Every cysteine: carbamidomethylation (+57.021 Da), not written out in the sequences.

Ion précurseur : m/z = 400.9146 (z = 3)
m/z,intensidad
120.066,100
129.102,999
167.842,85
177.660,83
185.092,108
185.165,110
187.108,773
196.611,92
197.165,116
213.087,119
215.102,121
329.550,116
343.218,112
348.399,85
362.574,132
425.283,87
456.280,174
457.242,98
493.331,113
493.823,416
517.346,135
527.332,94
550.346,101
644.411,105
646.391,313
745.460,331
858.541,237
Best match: DVKLVELRKT (99%)
Calculated mass: 1199.7238 Da | Precursor mass error: -1.5 ppm | Explained intensity: 55% | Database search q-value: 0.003 | Protein match: [histone H3]-dimethyl-L-lysine(36) demethylase (LOC113502805, A0A7E5WHS6) | Taxon: Trichoplusia ni | Measured neutral mass: 1199.722 Da
Fragment matches:
mz,ion
120.07,y1
187.11,a2
215.10,b2
329.55,y8+++
362.57,y9+++
456.28,b4
493.82,y8++
517.35,y4
527.33,internal-ELRK
646.39,y5
745.46,y6
858.54,y7

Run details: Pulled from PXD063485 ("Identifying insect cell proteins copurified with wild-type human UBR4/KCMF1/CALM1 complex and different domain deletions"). The material is from Trichoplusia ni. The sample: strain: High Five cells; material: purified recombinant human UBR4/KCMF1/CALM1 complex with copurified insect proteins; extract: HisTrap affinity and size-exclusion purification. Protein digestion was performed with Asp-N. The instrument was Orbitrap Exploris 480, and the fragmentation method was HCD.